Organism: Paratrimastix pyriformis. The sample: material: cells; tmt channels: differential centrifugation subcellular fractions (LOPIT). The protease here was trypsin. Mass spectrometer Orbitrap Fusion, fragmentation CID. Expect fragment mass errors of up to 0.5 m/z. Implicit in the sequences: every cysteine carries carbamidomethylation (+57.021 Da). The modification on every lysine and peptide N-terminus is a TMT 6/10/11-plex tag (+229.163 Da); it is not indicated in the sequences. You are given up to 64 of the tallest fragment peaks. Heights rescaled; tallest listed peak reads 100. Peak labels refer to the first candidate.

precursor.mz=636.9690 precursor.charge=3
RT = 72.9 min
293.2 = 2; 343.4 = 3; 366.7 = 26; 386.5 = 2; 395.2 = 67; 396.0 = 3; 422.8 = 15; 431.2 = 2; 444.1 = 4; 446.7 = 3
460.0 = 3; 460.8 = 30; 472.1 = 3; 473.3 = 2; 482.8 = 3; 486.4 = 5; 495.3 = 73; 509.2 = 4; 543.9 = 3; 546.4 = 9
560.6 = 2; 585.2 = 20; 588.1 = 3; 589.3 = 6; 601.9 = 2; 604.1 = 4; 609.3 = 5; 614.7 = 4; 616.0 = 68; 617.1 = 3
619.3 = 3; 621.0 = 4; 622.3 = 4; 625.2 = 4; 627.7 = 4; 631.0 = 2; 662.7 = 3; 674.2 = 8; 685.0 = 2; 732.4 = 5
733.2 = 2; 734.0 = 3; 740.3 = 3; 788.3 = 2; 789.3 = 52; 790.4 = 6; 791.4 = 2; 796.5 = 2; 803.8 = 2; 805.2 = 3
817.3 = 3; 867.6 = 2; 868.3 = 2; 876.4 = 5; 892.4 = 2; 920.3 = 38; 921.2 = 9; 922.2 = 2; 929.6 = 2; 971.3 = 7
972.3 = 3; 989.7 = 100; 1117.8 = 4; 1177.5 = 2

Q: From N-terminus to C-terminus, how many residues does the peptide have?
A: A total of 15 residues.

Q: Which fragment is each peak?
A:
  431.2 y3
  546.4 y4
  674.2 y5
  805.2 y6
  892.4 y7
  446.7 y7^2
  495.3 y8^2
  1177.5 y10
  589.3 y10^2
  662.7 y11^2
  472.1 b3
  585.2 b4
  732.4 b5
  366.7 b5^2
  789.3 b6
  395.2 b6^2
  920.3 b7
  460.8 b7^2
  509.2 b8^2
  971.3 y8-H2O
  733.2 b5 iso1
  790.4 b6 iso1
  921.2 b7 iso1

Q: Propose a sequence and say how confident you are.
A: GQGLM[+15.9949]GMPSMQDQQR
Reliability: 99%

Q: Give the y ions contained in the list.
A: y3, y4, y5, y6, y7, y8, y10 and y11.

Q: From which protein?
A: Calcium load-activated calcium channel (PAPYR_5230, A0ABQ8UKJ5), residues 166 to 180.